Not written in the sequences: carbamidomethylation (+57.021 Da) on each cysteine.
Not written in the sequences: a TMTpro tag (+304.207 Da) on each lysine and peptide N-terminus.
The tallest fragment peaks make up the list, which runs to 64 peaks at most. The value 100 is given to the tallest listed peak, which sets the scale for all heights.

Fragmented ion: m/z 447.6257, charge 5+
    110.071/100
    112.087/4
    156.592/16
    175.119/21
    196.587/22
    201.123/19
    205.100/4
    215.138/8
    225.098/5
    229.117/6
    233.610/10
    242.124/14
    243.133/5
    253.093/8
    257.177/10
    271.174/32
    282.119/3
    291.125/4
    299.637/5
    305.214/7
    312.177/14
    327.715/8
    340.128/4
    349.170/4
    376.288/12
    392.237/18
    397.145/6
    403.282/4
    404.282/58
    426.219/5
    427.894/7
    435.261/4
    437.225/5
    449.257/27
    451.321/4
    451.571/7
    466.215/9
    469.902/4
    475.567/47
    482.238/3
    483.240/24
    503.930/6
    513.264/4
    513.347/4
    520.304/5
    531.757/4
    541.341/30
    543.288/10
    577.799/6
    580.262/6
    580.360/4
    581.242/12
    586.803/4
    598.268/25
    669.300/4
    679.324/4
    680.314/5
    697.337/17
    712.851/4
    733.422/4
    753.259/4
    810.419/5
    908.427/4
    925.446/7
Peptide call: VHLENMGSHDIVDGNHR (prob. 99%)
Modifications: only the fixed ones; Elemental formula: C87[13C]7H149N29[15N]2O30S; Mass error: -2.8 ppm; Share of listed intensity explained: 88%; Residues the ladder does not order: M6-G7
Peak annotations: 110.071 imm H, 112.087 imm R-NH3, 156.592 y(2) 2+, 175.119 y(1), 201.123 internal DI-CO, 205.100 y(3)-NH3 2+, 215.138 internal LE-CO, 225.098 internal SH, 229.117 internal DI, 233.610 y(4)-NH3 2+, 242.124 y(4) 2+, 243.133 internal LE, 253.093 internal HD, 271.174 b(2) 2+, 282.119 internal GSH, 291.125 y(5)-NH3 2+, 299.637 y(5) 2+, 305.214 whole tag, 312.177 y(2), 327.715 b(3) 2+, 349.170 y(6) 2+, 376.288 a(1), 392.237 b(4) 2+, 397.145 internal GSHD, 404.282 b(1), 426.219 y(3), 437.225 b(9) 3+, 449.257 b(5) 2+, 466.215 y(4)-NH3, 475.567 b(10) 3+, 483.240 y(4), 513.264 b(11) 3+, 513.347 a(2), 531.757 y(9) 2+, 541.341 b(2), 543.288 b(7) 2+, 577.799 b(8)-H2O 2+, 580.262 y(5)-H2O, 581.242 y(5)-NH3, 586.803 b(8) 2+, 598.268 y(5), 669.300 y(12) 2+, 679.324 y(6)-H2O, 680.314 y(6)-NH3, 697.337 y(6), 712.851 b(10) 2+, 810.419 y(7), 908.427 y(8)-NH3, 925.446 y(8)

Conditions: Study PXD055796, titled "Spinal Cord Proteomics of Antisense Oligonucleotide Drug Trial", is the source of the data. Species: Homo sapiens. Post-mortem spinal cord tissue from C9orf72 ALS patients treated with the antisense oligonucleotide BIIB078, untreated C9orf72 ALS cases and controls was profiled by global proteomics to assess target engagement and proteome changes. Samples were TMT-multiplexed in two batches, each fractionated offline by high-pH reversed-phase chromatography. Sample conditions: run type: fraction series; material: spinal cord tissue; extract: high-pH reversed-phase peptide fraction; fraction: 62. Digestion was done with trypsin. Recorded with HCD fragmentation (instrument: Orbitrap Astral).